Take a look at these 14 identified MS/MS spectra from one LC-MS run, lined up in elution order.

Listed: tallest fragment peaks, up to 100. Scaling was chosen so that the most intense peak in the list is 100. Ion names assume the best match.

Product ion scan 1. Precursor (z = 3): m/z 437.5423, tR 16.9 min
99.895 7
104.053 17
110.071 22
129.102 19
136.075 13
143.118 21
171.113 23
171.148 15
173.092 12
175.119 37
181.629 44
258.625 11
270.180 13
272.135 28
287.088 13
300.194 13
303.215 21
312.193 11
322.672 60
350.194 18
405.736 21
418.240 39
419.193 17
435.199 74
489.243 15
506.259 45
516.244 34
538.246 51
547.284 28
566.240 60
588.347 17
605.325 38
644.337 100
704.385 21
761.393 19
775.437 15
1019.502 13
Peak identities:
mz,ion
303.215,y2+
418.240,y3+
547.284,y4+
644.337,y5+
322.672,y5++
272.135,b2+
435.199,b3+
566.240,b4+
129.102,y1-H2O+
538.246,a4+
104.053,M immonium
136.075,Y immonium
Assignment: RDYMTPEDRK, very high
Calculated mass: 1309.6085 Da | Precursor error: -2.6 ppm | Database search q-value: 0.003 | Residues whose order the peaks leave open: R1-D2, R9-K10

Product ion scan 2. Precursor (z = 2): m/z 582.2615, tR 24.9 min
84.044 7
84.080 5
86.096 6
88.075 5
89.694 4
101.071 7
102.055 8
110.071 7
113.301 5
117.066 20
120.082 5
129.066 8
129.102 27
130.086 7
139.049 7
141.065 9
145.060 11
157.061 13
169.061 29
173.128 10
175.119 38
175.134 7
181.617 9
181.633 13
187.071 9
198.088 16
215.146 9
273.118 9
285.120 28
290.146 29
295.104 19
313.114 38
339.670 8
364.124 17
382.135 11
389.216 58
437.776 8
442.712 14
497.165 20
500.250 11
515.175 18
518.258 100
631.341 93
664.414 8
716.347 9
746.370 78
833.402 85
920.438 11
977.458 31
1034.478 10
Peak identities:
mz,ion
175.119,y1+
290.146,y2+
389.216,y3+
518.258,y4+
631.341,y5+
746.370,y6+
833.402,y7+
920.438,y8+
977.458,y9+
1034.478,y10+
187.071,b2+
273.118,y2-NH3+
500.250,y4-H2O+
169.061,b2-H2O+
313.114,b4-H2O+
515.175,b6-H2O+
102.055,a1+
117.066,int. GS-CO
145.060,int. GS
84.044,E-H2O immonium
86.096,L/I immonium
Assignment: EGGSSDLEVDR, very high
Calculated mass: 1162.5102 Da | Precursor error: -1.5 ppm | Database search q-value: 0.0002 | Residues whose order the peaks leave open: none

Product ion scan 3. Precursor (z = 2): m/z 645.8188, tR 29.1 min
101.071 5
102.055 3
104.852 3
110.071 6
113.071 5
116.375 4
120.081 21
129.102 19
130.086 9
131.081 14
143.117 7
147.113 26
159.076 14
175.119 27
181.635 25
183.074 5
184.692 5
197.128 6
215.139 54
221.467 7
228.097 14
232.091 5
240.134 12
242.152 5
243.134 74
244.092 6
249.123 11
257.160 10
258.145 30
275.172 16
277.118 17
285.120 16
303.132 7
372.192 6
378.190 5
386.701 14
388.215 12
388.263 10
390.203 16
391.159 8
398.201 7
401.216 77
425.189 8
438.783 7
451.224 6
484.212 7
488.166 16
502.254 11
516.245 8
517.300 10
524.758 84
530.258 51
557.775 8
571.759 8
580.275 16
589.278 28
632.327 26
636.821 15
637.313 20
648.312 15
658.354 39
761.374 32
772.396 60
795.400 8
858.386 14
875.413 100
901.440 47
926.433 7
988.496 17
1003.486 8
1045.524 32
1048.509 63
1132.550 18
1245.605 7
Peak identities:
mz,ion
175.119,y1+
401.216,y3+
530.258,y4+
658.354,y5+
772.396,y6+
386.701,y6++
901.440,y7+
451.224,y7++
1048.509,y8+
524.758,y8++
589.278,y9++
243.134,b2+
390.203,b3+
378.190,y6-NH3++
516.245,y8-NH3++
580.275,y9-H2O++
372.192,b3-H2O+
215.139,a2+
636.821,p-H2O++
637.313,p-NH3++
240.134,int. KE-H2O
244.092,int. EN
249.123,int. EF-CO
258.145,int. KE
277.118,int. EF
102.055,E immonium
120.081,F immonium
Assignment: LEFENKEPER, very high
Calculated mass: 1289.6252 Da | Precursor error: -1.7 ppm | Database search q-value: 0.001 | Residues whose order the peaks leave open: P8-E9

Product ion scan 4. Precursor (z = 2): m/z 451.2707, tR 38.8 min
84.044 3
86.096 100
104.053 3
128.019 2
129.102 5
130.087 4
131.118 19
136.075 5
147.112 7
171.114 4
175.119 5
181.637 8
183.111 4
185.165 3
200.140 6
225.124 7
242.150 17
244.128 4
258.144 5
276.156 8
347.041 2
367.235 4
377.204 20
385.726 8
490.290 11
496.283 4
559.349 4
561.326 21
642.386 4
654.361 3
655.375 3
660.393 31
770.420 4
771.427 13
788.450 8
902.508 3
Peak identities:
mz,ion
147.112,y1+
276.156,y2+
377.204,y3+
490.290,y4+
561.326,y5+
660.393,y6+
788.450,y7+
242.150,b2+
129.102,y1-H2O+
130.087,y1-NH3+
258.144,y2-H2O+
642.386,y6-H2O+
771.427,y7-NH3+
385.726,y7-H2O++
225.124,b2-NH3+
171.114,int. VA
84.044,E-H2O immonium
86.096,L/I immonium
Assignment: IQVALTEK, very high
Calculated mass: 900.5280 Da | Precursor error: -1.3 ppm | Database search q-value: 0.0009 | Residues whose order the peaks leave open: none

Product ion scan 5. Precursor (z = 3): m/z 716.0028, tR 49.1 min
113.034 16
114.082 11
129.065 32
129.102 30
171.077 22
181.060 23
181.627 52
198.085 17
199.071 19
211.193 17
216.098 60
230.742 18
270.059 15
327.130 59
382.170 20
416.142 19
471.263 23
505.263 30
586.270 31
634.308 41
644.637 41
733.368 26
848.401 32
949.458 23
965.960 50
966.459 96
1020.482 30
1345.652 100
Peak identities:
mz,ion
505.263,y5+
634.308,y6+
733.368,y7+
848.401,y8+
949.458,y9+
1020.482,y10+
1345.652,y13+
965.960,y18++
216.098,b2+
129.102,y1-H2O+
198.085,b2-H2O+
199.071,b2-NH3+
327.130,int. NPD
586.270,int. PDNMK
966.459,y18++ isotope
Assignment: TNPDNMKPVEATDVESAAEK, high
Calculated mass: 2144.9896 Da | Precursor error: -1.4 ppm | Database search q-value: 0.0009 | Residues whose order the peaks leave open: T1-N2, P3-K7, P8-E10, S16-K20

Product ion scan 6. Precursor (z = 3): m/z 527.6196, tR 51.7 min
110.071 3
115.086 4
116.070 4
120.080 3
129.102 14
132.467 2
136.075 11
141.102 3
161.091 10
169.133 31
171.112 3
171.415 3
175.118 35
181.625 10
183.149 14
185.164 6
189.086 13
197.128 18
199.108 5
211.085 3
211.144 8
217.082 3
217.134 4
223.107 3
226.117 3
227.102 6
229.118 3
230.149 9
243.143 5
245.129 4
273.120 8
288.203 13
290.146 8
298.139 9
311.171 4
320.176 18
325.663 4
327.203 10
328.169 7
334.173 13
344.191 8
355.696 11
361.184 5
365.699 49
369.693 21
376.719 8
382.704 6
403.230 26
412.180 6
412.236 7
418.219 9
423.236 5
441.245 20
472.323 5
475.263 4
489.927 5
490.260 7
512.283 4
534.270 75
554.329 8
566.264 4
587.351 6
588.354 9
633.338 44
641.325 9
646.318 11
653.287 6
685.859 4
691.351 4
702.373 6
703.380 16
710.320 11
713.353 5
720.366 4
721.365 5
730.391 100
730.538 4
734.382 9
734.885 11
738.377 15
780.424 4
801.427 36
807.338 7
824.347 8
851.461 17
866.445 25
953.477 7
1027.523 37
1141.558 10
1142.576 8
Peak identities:
mz,ion
175.118,y1+
290.146,y2+
403.230,y3+
534.270,y4+
633.338,y5+
730.391,y6+
365.699,y6++
801.427,y7+
1027.523,y9+
1141.558,y10+
685.859,y12++
734.382,y13++
489.927,y13+++
211.144,b2+
554.329,b5+
780.424,b7+
851.461,b8+
273.120,y2-NH3+
183.149,a2+
169.133,int. PV-CO
171.112,int. PT-CO
197.128,int. PV
199.108,int. PT
227.102,int. PE
229.118,int. LD
230.149,int. TK
243.143,int. KN
298.139,int. PEA
327.203,int. PTK
328.169,int. PVM
344.191,int. TKN
412.180,int. NPEA
441.245,int. PTKN
490.260,y13+++ isotope
734.885,y13++ isotope
Assignment: LPTKNPEAPVMLDR, very high
Calculated mass: 1579.8392 Da | Precursor error: -1.4 ppm | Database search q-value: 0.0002 | Residues whose order the peaks leave open: T3-K4, P6-E7

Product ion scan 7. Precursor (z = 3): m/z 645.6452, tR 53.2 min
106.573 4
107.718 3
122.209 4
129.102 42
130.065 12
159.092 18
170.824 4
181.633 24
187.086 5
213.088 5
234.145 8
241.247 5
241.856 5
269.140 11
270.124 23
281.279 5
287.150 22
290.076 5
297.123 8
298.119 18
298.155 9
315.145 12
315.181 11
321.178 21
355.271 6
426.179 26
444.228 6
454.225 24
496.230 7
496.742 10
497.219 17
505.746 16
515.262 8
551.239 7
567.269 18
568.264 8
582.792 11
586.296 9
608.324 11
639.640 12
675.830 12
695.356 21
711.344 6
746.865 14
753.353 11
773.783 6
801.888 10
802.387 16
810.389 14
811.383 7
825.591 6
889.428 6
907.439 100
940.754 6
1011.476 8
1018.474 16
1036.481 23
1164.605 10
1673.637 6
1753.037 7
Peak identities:
mz,ion
234.145,y2+
321.178,y3+
608.324,y6+
695.356,y7+
810.389,y8+
907.439,y9+
454.225,y9++
1036.481,y10+
582.792,y11++
675.830,y12++
711.344,y13++
746.865,y14++
315.145,b2+
129.102,y1-H2O+
889.428,y9-H2O+
1018.474,y10-H2O+
801.888,y15-H2O++
802.387,y15-NH3++
298.119,b2-NH3+
426.179,b3-NH3+
496.230,b4-H2O+
497.219,b4-NH3+
567.269,b5-H2O+
753.353,b6-H2O+
1011.476,b8-NH3+
505.746,b8-H2O++
287.150,a2+
639.640,p-H2O+++
213.088,int. PD
315.181,int. WK
515.262,int. AWKE
159.092,W immonium
Assignment: QWQAAWKEPDSSTVSSK, very high
Calculated mass: 1933.9170 Da | Precursor error: -1.7 ppm | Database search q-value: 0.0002 | Residues whose order the peaks leave open: Q1-W2, S12-V14, S16-K17

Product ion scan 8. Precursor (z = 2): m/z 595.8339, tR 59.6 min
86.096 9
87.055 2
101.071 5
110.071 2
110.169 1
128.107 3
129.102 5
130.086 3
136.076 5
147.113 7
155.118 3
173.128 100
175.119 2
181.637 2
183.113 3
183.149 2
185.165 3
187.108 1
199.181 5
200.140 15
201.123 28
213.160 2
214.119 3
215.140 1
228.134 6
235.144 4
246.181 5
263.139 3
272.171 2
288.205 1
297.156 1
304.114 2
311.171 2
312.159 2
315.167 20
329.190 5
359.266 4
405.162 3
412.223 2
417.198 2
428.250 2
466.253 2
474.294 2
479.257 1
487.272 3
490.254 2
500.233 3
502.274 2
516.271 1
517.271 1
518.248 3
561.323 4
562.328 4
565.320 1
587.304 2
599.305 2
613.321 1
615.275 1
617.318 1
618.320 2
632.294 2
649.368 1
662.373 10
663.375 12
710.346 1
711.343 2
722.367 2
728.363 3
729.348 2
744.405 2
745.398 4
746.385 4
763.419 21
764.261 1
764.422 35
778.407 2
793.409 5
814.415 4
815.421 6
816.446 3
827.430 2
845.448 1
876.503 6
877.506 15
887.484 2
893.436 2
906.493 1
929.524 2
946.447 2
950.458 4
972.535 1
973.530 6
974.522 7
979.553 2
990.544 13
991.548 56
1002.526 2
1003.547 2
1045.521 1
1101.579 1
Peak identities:
mz,ion
147.113,y1+
246.181,y2+
359.266,y3+
474.294,y4+
561.323,y5+
662.373,y6+
763.419,y7+
876.503,y8+
990.544,y9+
201.123,b2+
315.167,b3+
428.250,b4+
129.102,y1-H2O+
130.086,y1-NH3+
972.535,y9-H2O+
183.113,b2-H2O+
297.156,b3-H2O+
613.321,b6-NH3+
173.128,a2+
185.165,int. LV-CO
200.140,int. NL-CO
213.160,int. LV
214.119,int. VN
215.140,int. LT
228.134,int. NL
304.114,int. TSD
405.162,int. TTSD
417.198,int. TSDL
86.096,L/I immonium
87.055,N immonium
Assignment: TVNLTTSDLVK, very high
Calculated mass: 1189.6554 Da | Precursor error: -1.8 ppm | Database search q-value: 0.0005 | Residues whose order the peaks leave open: T1-V2

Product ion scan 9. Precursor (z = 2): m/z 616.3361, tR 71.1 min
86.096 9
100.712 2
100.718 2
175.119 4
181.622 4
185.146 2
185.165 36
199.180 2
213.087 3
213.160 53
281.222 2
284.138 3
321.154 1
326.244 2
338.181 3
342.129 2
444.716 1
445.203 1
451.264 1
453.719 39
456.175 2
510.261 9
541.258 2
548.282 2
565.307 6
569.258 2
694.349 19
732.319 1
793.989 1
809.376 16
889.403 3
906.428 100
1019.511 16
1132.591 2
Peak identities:
mz,ion
175.119,y1+
338.181,y2+
451.264,y3+
565.307,y4+
694.349,y5+
809.376,y6+
906.428,y7+
453.719,y7++
1019.511,y8+
510.261,y8++
1132.591,y9+
213.160,b2+
326.244,b3+
321.154,y2-NH3+
548.282,y4-NH3+
889.403,y7-NH3+
444.716,y7-H2O++
445.203,y7-NH3++
185.165,a2+
213.087,int. PD
342.129,int. PDE
569.258,int. PDENI
732.319,int. PDENIY
86.096,L/I immonium
Assignment: VLLPDENIYR, very high
Calculated mass: 1230.6608 Da | Precursor error: -2.6 ppm | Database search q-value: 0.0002 | Residues whose order the peaks leave open: none

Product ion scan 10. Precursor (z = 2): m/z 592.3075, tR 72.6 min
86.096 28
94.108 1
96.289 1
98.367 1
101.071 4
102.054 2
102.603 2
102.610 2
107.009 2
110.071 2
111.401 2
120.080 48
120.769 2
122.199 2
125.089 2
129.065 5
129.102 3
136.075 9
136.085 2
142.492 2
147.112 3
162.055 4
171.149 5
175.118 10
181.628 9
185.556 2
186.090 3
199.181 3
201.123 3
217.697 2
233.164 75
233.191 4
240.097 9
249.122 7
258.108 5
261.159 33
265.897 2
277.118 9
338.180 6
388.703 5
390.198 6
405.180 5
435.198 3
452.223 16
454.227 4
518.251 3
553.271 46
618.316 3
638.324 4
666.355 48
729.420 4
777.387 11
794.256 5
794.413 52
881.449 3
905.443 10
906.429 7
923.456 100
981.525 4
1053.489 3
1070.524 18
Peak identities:
mz,ion
175.118,y1+
338.180,y2+
452.223,y3+
553.271,y4+
666.355,y5+
794.413,y6+
923.456,y7+
1070.524,y8+
261.159,b2+
390.198,b3+
435.198,y3-NH3+
777.387,y6-NH3+
388.703,y6-H2O++
905.443,y7-H2O+
906.429,y7-NH3+
1053.489,y8-NH3+
233.164,a2+
240.097,int. EQ-H2O
249.122,int. FE-CO
258.108,int. EQ
277.118,int. FE
86.096,L/I immonium
101.071,Q immonium
102.054,E immonium
120.080,F immonium
136.075,Y immonium
Assignment: LFEQLTNYR, very high
Calculated mass: 1182.6033 Da | Precursor error: -2.4 ppm | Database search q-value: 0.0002 | Residues whose order the peaks leave open: none

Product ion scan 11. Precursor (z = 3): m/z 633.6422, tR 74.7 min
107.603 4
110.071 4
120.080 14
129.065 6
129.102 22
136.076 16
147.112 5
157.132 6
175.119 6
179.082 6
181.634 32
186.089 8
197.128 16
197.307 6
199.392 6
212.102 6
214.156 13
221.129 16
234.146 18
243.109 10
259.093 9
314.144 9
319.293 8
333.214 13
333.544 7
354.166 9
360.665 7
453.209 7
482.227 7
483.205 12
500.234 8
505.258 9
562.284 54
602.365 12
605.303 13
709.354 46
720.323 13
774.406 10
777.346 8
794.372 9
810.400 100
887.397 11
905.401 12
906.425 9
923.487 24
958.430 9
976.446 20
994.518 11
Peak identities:
mz,ion
147.112,y1+
234.146,y2+
333.214,y3+
505.258,y5+
562.284,y6+
709.354,y7+
810.400,y8+
923.487,y9+
994.518,y10+
500.234,b4+
720.323,b6+
777.346,b7+
905.401,b8+
976.446,b9+
129.102,y1-H2O+
354.166,b3-NH3+
482.227,b4-H2O+
483.205,b4-NH3+
887.397,b8-H2O+
958.430,b9-H2O+
214.156,a2+
186.089,int. GQ
243.109,int. GGQ
259.093,int. EE
314.144,int. GGQA
120.080,F immonium
136.076,Y immonium
Assignment: QIEEYGGQAITFGGDVSK, very high
Calculated mass: 1897.9058 Da | Precursor error: -0.5 ppm | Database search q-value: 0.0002 | Residues whose order the peaks leave open: Q1-E4, Y5-G6, G14-D15

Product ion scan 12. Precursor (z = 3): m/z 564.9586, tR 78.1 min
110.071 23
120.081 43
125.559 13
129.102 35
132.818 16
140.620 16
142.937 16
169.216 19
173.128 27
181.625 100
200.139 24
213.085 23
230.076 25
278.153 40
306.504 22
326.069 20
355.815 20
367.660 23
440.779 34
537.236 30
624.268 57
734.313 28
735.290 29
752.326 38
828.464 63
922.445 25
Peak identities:
mz,ion
278.153,y2+
537.236,y5+
624.268,y6+
752.326,y7+
200.139,b2+
828.464,b8+
129.102,y1-H2O+
734.313,y7-H2O+
367.660,y7-H2O++
213.085,int. PD
120.081,F immonium
Assignment: AKVPDLFGIQSGSDMK, high
Calculated mass: 1691.8553 Da | Precursor error: -0.8 ppm | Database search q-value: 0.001 | Residues whose order the peaks leave open: A1-K2, V3-G8, G12-D14, M15-K16

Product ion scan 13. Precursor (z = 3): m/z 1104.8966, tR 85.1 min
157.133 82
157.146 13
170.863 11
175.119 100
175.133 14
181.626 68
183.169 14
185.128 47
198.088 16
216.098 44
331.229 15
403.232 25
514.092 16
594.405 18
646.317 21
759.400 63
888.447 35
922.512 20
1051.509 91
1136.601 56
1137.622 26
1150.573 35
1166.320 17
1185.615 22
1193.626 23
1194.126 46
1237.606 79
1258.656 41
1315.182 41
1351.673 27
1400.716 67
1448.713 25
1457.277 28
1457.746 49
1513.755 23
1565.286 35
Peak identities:
mz,ion
175.119,y1+
403.232,y3+
646.317,y5+
759.400,y6+
888.447,y7+
1051.509,y8+
1150.573,y9+
1237.606,y10+
1136.601,y19++
1193.626,y20++
185.128,b2+
1448.713,y25-NH3++
157.133,a2+
198.088,int. SQ-H2O
216.098,int. SQ
1194.126,y20++ isotope
Assignment: ALSQNGNIENPRPSKVQELSVYEINELDR, high
Calculated mass: 3311.6746 Da | Precursor error: -2.0 ppm | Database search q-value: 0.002 | Protein's organism: Arabidopsis thaliana | Residues whose order the peaks leave open: A1-L2, S3-E9, P11-L19, N25-E26, L27-D28

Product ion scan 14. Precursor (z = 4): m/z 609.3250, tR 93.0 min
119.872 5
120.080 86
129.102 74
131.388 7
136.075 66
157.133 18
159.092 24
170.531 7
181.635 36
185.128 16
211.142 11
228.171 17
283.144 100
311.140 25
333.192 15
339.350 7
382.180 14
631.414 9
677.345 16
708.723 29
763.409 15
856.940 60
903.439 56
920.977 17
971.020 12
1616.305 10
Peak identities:
mz,ion
333.192,y2+
677.345,y5+
903.439,y7+
856.940,y14++
920.977,y15++
708.723,y18+++
311.140,b2+
382.180,b3+
763.409,b19+++
129.102,y1-H2O+
283.144,a2+
157.133,int. AI-CO
185.128,int. AI
228.171,int. VK
120.080,F immonium
136.075,Y immonium
159.092,W immonium
Assignment: FYAIVKPINEEVKPESWAWK, high
Calculated mass: 2433.2733 Da | Precursor error: -1.0 ppm | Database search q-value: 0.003 | Residues whose order the peaks leave open: F1-Y2, I4-V5, P7-K13, P14-E15, S16-A18

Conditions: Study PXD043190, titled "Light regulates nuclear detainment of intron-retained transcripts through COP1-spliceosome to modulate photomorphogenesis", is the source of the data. Sample organism: Arabidopsis thaliana. Recorded for this sample: genotype: DCS3 overexpression (HA tag); treatment: immunoprecipitation bait DCS3 (HA tag). Protein digestion was performed with trypsin. Fragmentation by HCD; spectra measured on Orbitrap Fusion.